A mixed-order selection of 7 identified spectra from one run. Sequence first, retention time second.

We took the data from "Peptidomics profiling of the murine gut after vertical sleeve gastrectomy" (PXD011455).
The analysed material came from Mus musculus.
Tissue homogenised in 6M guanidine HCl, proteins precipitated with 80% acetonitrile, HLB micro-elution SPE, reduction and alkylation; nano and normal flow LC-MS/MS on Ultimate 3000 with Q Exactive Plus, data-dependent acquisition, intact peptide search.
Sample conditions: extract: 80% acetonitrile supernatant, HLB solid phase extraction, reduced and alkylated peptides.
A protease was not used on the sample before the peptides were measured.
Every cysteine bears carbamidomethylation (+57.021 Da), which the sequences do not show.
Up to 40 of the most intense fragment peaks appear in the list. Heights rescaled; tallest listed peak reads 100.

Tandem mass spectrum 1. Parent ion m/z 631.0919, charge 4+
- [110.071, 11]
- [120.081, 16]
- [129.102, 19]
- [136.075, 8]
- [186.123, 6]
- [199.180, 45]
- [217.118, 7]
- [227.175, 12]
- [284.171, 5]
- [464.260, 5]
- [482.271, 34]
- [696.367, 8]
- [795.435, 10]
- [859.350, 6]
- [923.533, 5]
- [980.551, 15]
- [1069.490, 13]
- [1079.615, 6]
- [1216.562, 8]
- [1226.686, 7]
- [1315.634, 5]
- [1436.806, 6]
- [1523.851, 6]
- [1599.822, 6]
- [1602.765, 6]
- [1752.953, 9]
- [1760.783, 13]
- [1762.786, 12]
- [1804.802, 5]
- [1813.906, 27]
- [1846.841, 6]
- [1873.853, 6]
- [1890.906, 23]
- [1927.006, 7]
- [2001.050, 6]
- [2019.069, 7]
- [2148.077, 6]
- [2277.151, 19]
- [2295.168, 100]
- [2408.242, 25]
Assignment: IIFEEHTQSPIFVGKVVDPTHK - almost certain
Labelled peaks: 110.071 [Imm-H] | 120.081 [Imm-F] | 129.102 [y1-18] | 186.123 [int(GK)] | 199.180 [a2] | 227.175 [b2] | 284.171 [y2] | 464.260 [y4-18] | 482.271 [y4] | 696.367 [y6] | 795.435 [y7] | 923.533 [y8] | 980.551 [y9] | 1079.615 [y10] | 1226.686 [y11] | 1436.806 [y13] | 1523.851 [y14] | 1752.953 [y16] | 2001.050 [y18-18] | 2019.069 [y18] | 2277.151 [y20-18] | 2295.168 [y20] | 2408.242 [y21]
Retention time: 47.8 min

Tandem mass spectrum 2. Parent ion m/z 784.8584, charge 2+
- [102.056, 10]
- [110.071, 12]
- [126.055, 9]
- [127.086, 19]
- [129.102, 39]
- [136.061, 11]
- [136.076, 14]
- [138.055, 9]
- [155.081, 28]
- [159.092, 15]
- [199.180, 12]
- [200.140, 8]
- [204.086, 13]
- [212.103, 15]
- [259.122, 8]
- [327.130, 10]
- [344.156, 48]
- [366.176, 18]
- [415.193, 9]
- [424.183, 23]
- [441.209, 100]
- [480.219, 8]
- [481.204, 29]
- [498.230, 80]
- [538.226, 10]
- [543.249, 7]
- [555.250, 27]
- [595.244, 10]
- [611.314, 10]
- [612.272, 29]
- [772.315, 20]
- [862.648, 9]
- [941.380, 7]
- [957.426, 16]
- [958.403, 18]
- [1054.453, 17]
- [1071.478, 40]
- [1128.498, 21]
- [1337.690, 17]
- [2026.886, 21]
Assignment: NGKDQNDWIGPPNN - almost certain
Labelled peaks: 127.086 [int(GP-28)] | 155.081 [int(GP)] | 159.092 [Imm-W] | 212.103 [int(PN)] | 327.130 [y3-17] | 344.156 [y3] | 366.176 [int(GPPN)] | 415.193 [b4] | 424.183 [y4-17] | 441.209 [y4] | 481.204 [y5-17] | 498.230 [y5] | 543.249 [b5] | 611.314 [y6] | 772.315 [b7] | 941.380 [b8-17] | 958.403 [b8] | 1054.453 [b9-17] | 1071.478 [b9] | 1128.498 [b10]
Retention time: 38.8 min

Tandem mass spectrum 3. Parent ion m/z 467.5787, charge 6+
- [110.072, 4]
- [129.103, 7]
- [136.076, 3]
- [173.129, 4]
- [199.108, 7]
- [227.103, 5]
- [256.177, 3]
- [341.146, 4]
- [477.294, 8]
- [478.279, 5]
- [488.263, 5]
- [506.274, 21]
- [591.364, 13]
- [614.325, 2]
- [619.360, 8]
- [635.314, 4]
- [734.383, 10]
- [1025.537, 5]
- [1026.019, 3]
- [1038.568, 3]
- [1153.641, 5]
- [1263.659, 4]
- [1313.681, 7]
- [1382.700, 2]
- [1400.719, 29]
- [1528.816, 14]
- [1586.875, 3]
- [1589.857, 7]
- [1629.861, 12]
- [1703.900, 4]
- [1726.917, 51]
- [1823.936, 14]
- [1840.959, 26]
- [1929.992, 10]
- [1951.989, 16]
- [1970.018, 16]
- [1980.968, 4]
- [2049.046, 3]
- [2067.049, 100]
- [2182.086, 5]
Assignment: VRYSLDPENPTKSCKSRGSNLRVH - almost certain
Labelled peaks: 110.072 [Imm-H] | 136.076 [Imm-Y] | 199.108 [int(PT)] | 227.103 [int(PE)] | 256.177 [b2] | 341.146 [int(PEN)] | 478.279 [a4] | 488.263 [b4-18] | 506.274 [b4] | 591.364 [a5] | 614.325 [y16^3] | 619.360 [b5] | 734.383 [b6] | 1313.681 [y11] | 1382.700 [b12-18] | 1400.719 [b12] | 1528.816 [y13] | 1629.861 [y14] | 1726.917 [y15] | 1823.936 [y16-17] | 1840.959 [y16] | 1951.989 [y17-18] | 1970.018 [y17] | 2049.046 [y18-18] | 2067.049 [y18] | 2182.086 [y19]
Retention time: 29.5 min

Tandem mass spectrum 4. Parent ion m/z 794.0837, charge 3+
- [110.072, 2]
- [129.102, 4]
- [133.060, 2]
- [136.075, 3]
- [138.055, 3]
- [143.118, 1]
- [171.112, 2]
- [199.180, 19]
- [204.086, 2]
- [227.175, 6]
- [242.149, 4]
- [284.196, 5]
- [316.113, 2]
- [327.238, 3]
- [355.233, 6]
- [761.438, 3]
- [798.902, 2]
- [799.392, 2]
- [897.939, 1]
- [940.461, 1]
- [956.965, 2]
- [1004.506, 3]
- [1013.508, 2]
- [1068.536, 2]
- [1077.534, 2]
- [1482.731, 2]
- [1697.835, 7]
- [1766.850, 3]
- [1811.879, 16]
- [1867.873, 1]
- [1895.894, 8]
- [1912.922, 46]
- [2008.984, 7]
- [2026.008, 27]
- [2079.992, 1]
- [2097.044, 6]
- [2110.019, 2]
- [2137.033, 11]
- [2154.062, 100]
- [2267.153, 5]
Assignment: IIGAITNTNYGICLDSRRSKQ - almost certain
Labelled peaks: 136.075 [Imm-Y] | 143.118 [int(IG-28)] | 171.112 [int(IG)] | 199.180 [a2] | 227.175 [b2] | 242.149 [int(IGA)] | 284.196 [b3] | 327.238 [a4] | 355.233 [b4] | 761.438 [y6] | 798.902 [y13^2] | 956.965 [y16^2] | 1004.506 [y17-18^2] | 1013.508 [y17^2] | 1068.536 [y19-18^2] | 1077.534 [y19^2] | 1697.835 [y14] | 1811.879 [y15] | 1895.894 [y16-17] | 1912.922 [y16] | 2008.984 [y17-17] | 2026.008 [y17] | 2097.044 [y18] | 2137.033 [y19-17] | 2154.062 [y19] | 2267.153 [y20]
Retention time: 44.3 min

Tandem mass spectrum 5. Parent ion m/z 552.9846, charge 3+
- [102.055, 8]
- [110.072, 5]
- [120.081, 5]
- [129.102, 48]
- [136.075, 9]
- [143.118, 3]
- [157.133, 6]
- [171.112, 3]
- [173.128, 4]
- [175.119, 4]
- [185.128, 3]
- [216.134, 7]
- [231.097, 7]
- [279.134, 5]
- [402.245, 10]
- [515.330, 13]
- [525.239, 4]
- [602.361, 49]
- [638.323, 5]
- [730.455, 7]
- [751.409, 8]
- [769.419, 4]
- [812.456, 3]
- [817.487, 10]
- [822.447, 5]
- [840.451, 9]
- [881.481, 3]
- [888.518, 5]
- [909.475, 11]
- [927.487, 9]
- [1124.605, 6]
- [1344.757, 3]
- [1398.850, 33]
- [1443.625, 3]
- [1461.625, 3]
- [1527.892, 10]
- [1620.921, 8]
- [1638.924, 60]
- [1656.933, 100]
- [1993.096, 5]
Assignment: EEGARLLASKSLLNR - almost certain
Labelled peaks: 102.055 [a1] | 157.133 [int(LA-28)] | 175.119 [y1] | 185.128 [int(LA)] | 216.134 [int(SK)] | 231.097 [a2] | 402.245 [y3] | 515.330 [y4] | 525.239 [b5-18] | 602.361 [y5] | 638.323 [b6-18] | 730.455 [y6] | 751.409 [b7-18] | 769.419 [b7] | 812.456 [a8] | 817.487 [y7] | 822.447 [b8-18] | 840.451 [b8] | 888.518 [y8] | 909.475 [b9-18] | 927.487 [b9] | 1124.605 [b11-18] | 1398.850 [y13] | 1527.892 [y14] | 1656.933 [parent]
Retention time: 38.6 min

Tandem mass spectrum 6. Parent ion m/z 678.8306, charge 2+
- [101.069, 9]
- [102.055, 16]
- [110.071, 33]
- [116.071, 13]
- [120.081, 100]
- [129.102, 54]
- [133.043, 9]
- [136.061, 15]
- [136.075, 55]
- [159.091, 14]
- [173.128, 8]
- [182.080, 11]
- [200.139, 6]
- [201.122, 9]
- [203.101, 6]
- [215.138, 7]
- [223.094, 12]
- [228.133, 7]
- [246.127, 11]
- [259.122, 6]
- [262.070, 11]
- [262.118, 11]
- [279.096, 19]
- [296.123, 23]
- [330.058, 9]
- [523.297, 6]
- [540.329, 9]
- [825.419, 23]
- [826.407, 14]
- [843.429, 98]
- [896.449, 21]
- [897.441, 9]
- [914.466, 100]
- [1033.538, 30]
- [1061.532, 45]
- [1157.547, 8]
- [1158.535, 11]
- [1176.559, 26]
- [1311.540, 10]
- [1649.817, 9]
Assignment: QARALSTDAFNY - almost certain
Labelled peaks: 120.081 [Imm-F] | 136.075 [Imm-Y] | 173.128 [int(LS-28)] | 182.080 [y1] | 201.122 [int(LS)] | 262.118 [int(FN)] | 279.096 [y2-17] | 296.123 [y2] | 523.297 [b5-17] | 540.329 [b5] | 825.419 [b8-18] | 826.407 [b8-17] | 843.429 [b8] | 896.449 [b9-18] | 897.441 [b9-17] | 914.466 [b9] | 1033.538 [a10] | 1061.532 [b10] | 1157.547 [y10]
Retention time: 44.5 min

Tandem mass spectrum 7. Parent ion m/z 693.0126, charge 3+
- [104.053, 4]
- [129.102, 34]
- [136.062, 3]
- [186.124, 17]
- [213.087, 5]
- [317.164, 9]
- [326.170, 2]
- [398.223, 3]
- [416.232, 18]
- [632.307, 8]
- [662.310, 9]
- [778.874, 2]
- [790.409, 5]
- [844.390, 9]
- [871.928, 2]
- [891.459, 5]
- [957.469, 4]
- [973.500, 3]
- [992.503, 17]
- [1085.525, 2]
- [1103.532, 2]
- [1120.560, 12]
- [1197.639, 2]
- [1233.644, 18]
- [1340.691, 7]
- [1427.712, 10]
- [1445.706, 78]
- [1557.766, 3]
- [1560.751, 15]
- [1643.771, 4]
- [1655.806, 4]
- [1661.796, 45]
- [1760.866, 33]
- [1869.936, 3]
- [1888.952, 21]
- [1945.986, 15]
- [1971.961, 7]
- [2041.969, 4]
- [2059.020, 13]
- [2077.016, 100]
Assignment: MGKVTDPDIQTTKGRDLDS - almost certain
Labelled peaks: 104.053 [Imm-M] | 186.124 [int(GK)] | 213.087 [int(DP)] | 317.164 [b3] | 326.170 [int(PDI)] | 398.223 [b4-18] | 416.232 [b4] | 632.307 [b6] | 662.310 [y6] | 790.409 [y7] | 844.390 [b8] | 871.928 [y16-18^2] | 891.459 [y8] | 957.469 [b9] | 973.500 [y18^2] | 992.503 [y9] | 1085.525 [b10] | 1103.532 [y10-17] | 1120.560 [y10] | 1233.644 [y11] | 1427.712 [y13-18] | 1560.751 [y14] | 1643.771 [y15-18] | 1661.796 [y15] | 1760.866 [y16] | 1888.952 [y17] | 1945.986 [y18] | 1971.961 [b18] | 2077.016 [parent]
Retention time: 32.2 min